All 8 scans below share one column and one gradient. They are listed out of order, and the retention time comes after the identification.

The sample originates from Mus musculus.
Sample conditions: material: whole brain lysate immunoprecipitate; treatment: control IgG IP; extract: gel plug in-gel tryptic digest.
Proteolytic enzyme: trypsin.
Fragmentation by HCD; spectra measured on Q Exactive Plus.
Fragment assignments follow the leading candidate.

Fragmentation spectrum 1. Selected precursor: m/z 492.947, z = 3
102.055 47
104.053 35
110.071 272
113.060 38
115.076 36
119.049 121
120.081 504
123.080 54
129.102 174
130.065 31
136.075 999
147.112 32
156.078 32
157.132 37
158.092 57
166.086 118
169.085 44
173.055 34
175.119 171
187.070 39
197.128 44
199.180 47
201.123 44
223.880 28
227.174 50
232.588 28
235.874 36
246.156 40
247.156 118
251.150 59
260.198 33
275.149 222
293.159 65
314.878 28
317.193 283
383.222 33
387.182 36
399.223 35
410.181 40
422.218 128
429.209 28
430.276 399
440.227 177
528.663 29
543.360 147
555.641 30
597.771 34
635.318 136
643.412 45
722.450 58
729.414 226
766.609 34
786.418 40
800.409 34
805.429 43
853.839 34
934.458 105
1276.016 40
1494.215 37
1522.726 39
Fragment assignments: 175.119 = y1 | 246.156 = y2 | 317.193 = y3 | 430.276 = y4 | 543.360 = y5 | 729.414 = y7 | 635.318 = b5 | 805.429 = b7 | 934.458 = b8 | 158.092 = y1-NH3 | 102.055 = imm E | 104.053 = imm M | 120.081 = imm F
Proposed peptide: KVEMFLGELLAAR
Probability correct: 0.99
Also possible: -
tR = 148.6 min

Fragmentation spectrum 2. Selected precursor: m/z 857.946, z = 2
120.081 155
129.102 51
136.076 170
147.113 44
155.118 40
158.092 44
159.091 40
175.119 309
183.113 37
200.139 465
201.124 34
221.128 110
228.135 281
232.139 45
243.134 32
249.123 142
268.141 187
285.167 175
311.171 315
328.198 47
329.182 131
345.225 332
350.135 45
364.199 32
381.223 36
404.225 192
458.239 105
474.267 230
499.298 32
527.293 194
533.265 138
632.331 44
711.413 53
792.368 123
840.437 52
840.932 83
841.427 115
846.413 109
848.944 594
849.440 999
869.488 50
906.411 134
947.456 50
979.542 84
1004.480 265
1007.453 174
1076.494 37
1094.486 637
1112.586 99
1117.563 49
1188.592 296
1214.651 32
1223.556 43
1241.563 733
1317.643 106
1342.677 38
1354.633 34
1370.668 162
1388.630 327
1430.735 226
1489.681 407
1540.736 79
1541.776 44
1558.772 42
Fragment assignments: 175.119 = y1 | 232.139 = y2 | 345.225 = y3 | 474.267 = y4 | 846.413 = y7 | 947.456 = y8 | 1004.480 = y9 | 1117.563 = y10 | 1188.592 = y11 | 1317.643 = y12 | 1430.735 = y13 | 285.167 = b2 | 527.293 = b4 | 711.413 = b6 | 869.488 = b8 | 1112.586 = b10 | 1370.668 = b12 | 158.092 = y1-NH3 | 328.198 = y3-NH3 | 268.141 = b2-NH3 | 381.223 = b3-NH3 | 499.298 = a4 | 1342.677 = a12 | 848.944 = p-H2O 2+ | 849.440 = p-NH3 2+ | 243.134 = LE internal | 159.091 = imm W
Proposed peptide: QRLEALGTGWEELGR
Probability correct: 0.99
Also possible: -
Probably co-isolated: NITFFSTNC[Carbamidomethyl]VEGTAR, 2+, precursor 858.90. Ions: 228.135 = b2 | 329.182 = b3 | 404.225 = y4 | 533.265 = y5 | 792.368 = y7 | 906.411 = y8 | 1007.453 = y9 | 1094.486 = y10 | 1241.563 = y11 | 1388.630 = y12 | 1489.681 = y13
tR = 109.2 min

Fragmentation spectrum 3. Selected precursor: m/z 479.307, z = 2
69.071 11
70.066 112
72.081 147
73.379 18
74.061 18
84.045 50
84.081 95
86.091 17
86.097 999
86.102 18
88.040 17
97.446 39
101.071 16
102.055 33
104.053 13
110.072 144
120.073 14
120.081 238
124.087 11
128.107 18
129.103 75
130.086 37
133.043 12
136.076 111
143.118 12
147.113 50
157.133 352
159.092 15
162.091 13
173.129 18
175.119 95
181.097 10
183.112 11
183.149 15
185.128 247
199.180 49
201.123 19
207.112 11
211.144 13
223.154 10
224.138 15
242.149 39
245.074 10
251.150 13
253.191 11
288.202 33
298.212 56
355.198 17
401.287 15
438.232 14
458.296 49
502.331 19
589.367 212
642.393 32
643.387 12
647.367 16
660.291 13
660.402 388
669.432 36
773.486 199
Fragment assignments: 175.119 = y1 | 288.202 = y2 | 401.287 = y3 | 502.331 = y4 | 589.367 = y5 | 660.402 = y6 | 773.486 = y7 | 185.128 = b2 | 298.212 = b3 | 642.393 = y6-H2O | 157.133 = a2 | 74.061 = imm T | 86.097 = imm L/I
Proposed peptide: ALIASTILR
Probability correct: 0.99
Also possible: -
tR = 100.8 min

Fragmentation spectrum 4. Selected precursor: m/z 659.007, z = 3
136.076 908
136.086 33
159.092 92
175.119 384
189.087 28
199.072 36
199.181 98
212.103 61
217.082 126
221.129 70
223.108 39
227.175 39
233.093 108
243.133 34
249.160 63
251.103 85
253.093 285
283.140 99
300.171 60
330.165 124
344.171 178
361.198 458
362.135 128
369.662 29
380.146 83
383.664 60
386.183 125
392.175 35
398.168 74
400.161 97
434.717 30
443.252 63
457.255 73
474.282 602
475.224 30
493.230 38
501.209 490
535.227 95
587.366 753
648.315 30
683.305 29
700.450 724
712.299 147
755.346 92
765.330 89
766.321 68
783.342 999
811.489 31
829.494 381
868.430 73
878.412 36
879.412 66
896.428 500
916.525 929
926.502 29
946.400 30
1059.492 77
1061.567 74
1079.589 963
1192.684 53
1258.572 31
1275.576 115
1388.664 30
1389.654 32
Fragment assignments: 175.119 = y1 | 361.198 = y2 | 474.282 = y3 | 587.366 = y4 | 700.450 = y5 | 829.494 = y6 | 916.525 = y7 | 1079.589 = y8 | 1192.684 = y9 | 386.183 = b3 | 501.209 = b4 | 712.299 = b6 | 783.342 = b7 | 392.175 = b7 2+ | 896.428 = b8 | 1059.492 = b9 | 1275.576 = b11 | 344.171 = y2-NH3 | 457.255 = y3-NH3 | 811.489 = y6-H2O | 765.330 = b7-H2O | 766.321 = b7-NH3 | 383.664 = b7-NH3 2+ | 878.412 = b8-H2O | 221.129 = a2 | 755.346 = a7 | 868.430 = a8 | 189.087 = SE-CO internal | 199.072 = SE-H2O internal | 199.181 = LI-CO internal | 212.103 = PN internal | 217.082 = SE internal | 223.108 = YS-CO internal | 227.175 = LI internal | 233.093 = YS-H2O internal | 243.133 = EL internal | 251.103 = YS internal | 253.093 = HD internal | 283.140 = PNA internal | 300.171 = LW internal | 330.165 = SEL internal | 362.135 = YSE-H2O internal | 380.146 = YSE internal | 398.168 = DPNA internal | 400.161 = FHD internal | 443.252 = SELI internal | 493.230 = IYSE internal | 136.076 = imm Y | 159.092 = imm W
Proposed peptide: TFHDPNAIYSELILWR
Probability correct: 0.99
Also possible: -
tR = 154.9 min

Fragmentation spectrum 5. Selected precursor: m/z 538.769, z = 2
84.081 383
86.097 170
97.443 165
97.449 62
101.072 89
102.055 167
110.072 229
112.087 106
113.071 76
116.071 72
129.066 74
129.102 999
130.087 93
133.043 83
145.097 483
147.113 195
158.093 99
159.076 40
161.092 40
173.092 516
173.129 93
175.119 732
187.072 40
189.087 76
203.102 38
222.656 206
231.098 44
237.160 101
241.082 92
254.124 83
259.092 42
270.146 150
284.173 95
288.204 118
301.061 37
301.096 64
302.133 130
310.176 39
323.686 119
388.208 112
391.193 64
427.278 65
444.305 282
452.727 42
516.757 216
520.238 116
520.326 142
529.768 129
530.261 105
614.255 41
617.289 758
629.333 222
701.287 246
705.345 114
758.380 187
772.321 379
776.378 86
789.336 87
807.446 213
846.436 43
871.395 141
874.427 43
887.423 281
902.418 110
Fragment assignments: 175.119 = y1 | 288.204 = y2 | 444.305 = y3 | 323.686 = y5 2+ | 388.208 = y6 2+ | 452.727 = y7 2+ | 173.092 = b2 | 302.133 = b3 | 789.336 = b7 | 902.418 = b8 | 158.093 = y1-NH3 | 427.278 = y3-NH3 | 629.333 = y5-NH3 | 758.380 = y6-NH3 | 887.423 = y7-NH3 | 772.321 = b7-NH3 | 145.097 = a2 | 874.427 = a8 | 529.768 = p-H2O 2+ | 530.261 = p-NH3 2+ | 231.098 = EE-CO internal | 241.082 = EE-H2O internal | 259.092 = EE internal | 86.097 = imm L/I | 102.055 = imm E | 112.087 = imm R-NH3
Proposed peptide: TAEESDRLR
Probability correct: 0.99
Also possible: -
tR = 24.6 min

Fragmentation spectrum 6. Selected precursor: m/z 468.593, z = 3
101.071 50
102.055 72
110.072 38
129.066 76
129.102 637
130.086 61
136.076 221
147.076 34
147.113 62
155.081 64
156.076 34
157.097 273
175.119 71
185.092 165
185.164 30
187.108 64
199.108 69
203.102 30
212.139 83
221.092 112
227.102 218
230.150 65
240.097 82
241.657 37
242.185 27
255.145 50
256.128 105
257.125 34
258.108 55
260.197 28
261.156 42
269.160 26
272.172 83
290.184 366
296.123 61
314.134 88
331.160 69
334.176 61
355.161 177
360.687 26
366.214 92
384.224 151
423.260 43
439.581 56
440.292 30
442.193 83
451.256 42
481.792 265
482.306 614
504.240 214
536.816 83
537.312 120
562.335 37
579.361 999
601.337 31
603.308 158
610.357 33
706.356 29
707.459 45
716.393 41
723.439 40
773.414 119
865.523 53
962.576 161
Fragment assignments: 175.119 = y1 | 272.172 = y2 | 482.306 = y4 | 241.657 = y4 2+ | 579.361 = y5 | 290.184 = y5 2+ | 707.459 = y6 | 865.523 = y8 | 962.576 = y9 | 481.792 = y9 2+ | 439.581 = y12 3+ | 185.092 = b2 | 314.134 = b3 | 442.193 = b4 | 255.145 = y2-NH3 | 562.335 = y5-NH3 | 536.816 = y10-H2O 2+ | 537.312 = y10-NH3 2+ | 601.337 = y11-H2O 2+ | 296.123 = b3-H2O | 157.097 = a2 | 155.081 = PG internal | 199.108 = PE-CO internal | 212.139 = TK-H2O internal | 227.102 = PE internal | 230.150 = TK internal | 240.097 = EQ-H2O internal | 256.128 = PGT internal | 258.108 = EQ internal | 355.161 = PEQ internal | 384.224 = PGTK internal | 101.071 = imm Q | 102.055 = imm E
Proposed peptide: SPEQPGTKPPLPR
Probability correct: 0.99
Also possible: -
tR = 47.1 min

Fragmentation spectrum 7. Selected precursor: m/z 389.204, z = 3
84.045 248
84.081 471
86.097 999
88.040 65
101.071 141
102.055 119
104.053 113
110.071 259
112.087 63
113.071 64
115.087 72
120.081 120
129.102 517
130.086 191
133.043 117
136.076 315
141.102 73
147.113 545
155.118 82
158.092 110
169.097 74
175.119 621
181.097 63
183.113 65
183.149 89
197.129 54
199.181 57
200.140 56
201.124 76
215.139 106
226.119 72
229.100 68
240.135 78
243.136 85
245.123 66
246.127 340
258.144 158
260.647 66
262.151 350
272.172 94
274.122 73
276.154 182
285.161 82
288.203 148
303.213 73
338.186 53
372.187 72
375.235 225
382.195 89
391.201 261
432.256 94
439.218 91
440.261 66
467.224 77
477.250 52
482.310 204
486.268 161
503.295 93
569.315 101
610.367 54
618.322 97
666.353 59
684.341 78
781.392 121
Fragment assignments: 175.119 = y1 | 262.151 = y2 | 375.235 = y3 | 503.295 = y4 | 618.322 = y5 | 200.140 = b2 | 477.250 = b4 | 158.092 = y1-NH3 | 245.123 = y2-NH3 | 486.268 = y4-NH3 | 183.113 = b2-NH3 | 84.045 = imm Q-NH3 | 84.081 = imm K-NH3 | 86.097 = imm L/I | 88.040 = imm D | 101.071 = imm Q | 112.087 = imm R-NH3 | 136.076 = imm Y
Proposed peptide: AKNYADQISR
Probability correct: 0.99
Also possible: -
tR = 35.6 min

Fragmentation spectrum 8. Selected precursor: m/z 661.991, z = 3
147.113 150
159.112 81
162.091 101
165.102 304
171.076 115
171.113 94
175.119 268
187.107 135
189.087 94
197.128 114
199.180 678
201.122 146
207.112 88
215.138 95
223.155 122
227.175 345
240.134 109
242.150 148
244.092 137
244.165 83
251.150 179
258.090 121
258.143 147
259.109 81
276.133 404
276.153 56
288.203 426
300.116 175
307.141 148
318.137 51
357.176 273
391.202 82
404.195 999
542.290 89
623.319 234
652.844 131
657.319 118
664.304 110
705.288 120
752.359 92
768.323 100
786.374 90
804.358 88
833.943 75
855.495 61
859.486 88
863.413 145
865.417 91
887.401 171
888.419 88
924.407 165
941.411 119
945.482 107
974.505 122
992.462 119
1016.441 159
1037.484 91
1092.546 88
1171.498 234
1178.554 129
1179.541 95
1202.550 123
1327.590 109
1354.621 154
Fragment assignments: 147.113 = y1 | 307.141 = y2 | 404.195 = y3 | 705.288 = y6 | 804.358 = y7 | 941.411 = y8 | 1171.498 = y10 | 1327.590 = y12 | 664.304 = y12 2+ | 227.175 = b2 | 199.180 = a2 | 240.134 = GVT-H2O internal | 258.143 = GVT internal
Proposed peptide: LLTSELGVTEHVEGDPC[Carbamidomethyl]K
Probability correct: 0.90
Also possible: -
tR = 89.6 min